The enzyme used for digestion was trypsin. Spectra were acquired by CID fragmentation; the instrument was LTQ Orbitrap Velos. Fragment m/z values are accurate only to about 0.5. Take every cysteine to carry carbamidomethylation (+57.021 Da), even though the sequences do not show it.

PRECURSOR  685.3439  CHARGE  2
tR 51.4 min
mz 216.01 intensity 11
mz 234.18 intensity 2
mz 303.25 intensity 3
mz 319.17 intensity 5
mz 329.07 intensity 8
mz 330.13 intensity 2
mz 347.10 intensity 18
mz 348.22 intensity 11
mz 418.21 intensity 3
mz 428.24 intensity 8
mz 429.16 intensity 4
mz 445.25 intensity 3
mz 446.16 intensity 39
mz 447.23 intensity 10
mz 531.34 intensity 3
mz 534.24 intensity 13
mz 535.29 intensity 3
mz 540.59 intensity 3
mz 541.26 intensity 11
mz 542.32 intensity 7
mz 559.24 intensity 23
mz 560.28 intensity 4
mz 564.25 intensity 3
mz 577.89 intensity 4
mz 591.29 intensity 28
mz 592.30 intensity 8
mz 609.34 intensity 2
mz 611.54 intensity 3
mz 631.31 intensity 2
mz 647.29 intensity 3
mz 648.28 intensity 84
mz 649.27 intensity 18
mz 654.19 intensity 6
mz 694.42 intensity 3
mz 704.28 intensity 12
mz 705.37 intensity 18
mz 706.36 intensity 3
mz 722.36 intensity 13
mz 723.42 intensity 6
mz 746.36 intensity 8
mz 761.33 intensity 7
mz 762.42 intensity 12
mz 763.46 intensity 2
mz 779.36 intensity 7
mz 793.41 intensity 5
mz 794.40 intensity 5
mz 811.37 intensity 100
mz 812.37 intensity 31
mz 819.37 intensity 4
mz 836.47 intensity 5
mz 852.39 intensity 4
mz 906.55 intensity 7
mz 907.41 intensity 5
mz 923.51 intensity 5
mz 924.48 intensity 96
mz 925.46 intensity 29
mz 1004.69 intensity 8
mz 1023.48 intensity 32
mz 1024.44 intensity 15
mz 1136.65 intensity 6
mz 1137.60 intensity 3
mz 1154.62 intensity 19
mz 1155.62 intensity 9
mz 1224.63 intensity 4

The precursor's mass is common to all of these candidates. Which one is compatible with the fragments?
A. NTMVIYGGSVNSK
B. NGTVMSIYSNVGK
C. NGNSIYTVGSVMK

A; NTMVIYGGSVNSK. Matched b and y ion counts: 19 for A, 1 for B and 3 for C.

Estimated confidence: very high
What each peak is: 216.01 = b2 | 234.18 = y2 | 319.17 = a3 | 329.07 = b3-18 | 347.10 = b3 | 418.21 = a4 | 428.24 = b4-18 | 446.16 = b4 | 447.23 = y4 | 531.34 = a5 | 534.24 = y5 | 535.29 = y5 M+1 | 541.26 = b5-18 | 559.24 = b5 | 560.28 = b5 M+1 | 577.89 = y11^2 | 591.29 = y6 | 592.30 = y6 M+1 | 631.31 = y7-17 | 648.28 = y7 | 649.27 = y7 M+1 | 694.42 = a6 | 704.28 = b6-18 | 705.37 = b6-17 | 706.36 = b6-17 M+1 | 722.36 = b6 | 723.42 = b6 M+1 | 761.33 = b7-18 | 762.42 = b7-17 | 763.46 = b7-17 M+1 | 779.36 = b7 | 793.41 = y8-18 | 811.37 = y8 | 812.37 = y8 M+1 | 819.37 = b8-17 | 836.47 = b8 | 923.51 = b9 | 924.48 = y9 | 925.46 = y9 M+1 | 1023.48 = y10 | 1024.44 = y10 M+1 | 1154.62 = y11 | 1155.62 = y11 M+1